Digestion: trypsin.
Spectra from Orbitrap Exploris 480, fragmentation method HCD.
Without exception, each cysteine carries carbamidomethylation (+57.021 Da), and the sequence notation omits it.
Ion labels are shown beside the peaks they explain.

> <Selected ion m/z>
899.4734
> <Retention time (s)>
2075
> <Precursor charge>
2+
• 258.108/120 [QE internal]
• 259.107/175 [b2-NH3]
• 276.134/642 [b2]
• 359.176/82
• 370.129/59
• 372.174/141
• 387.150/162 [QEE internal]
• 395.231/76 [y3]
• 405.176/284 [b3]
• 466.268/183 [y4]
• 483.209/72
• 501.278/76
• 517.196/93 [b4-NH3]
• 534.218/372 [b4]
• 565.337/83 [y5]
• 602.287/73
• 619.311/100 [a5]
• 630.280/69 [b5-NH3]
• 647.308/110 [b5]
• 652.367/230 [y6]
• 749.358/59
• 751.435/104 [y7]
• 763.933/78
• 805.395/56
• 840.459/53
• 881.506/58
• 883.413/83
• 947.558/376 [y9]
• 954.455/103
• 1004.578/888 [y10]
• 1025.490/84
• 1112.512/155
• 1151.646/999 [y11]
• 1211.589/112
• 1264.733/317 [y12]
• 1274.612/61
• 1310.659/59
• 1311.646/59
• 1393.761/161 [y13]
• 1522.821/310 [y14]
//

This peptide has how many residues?
16 residues.

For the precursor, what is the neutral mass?
A neutral mass of 1796.932 Da follows from (m/z − 1.00728) × 2.

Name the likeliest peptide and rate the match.
* FQEEIFGPVVSVATFK: secure, 99%

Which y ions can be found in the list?
y3, y4, y5, y6, y7, y9, y10, y11, y12, y13 and y14.

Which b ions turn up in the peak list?
b2, b3, b4 and b5.

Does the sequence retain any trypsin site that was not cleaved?
There are none.

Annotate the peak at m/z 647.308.
The peak at m/z 647.308 is the ion b5, which here means the first 5 residues (FQEEI), charge 1+.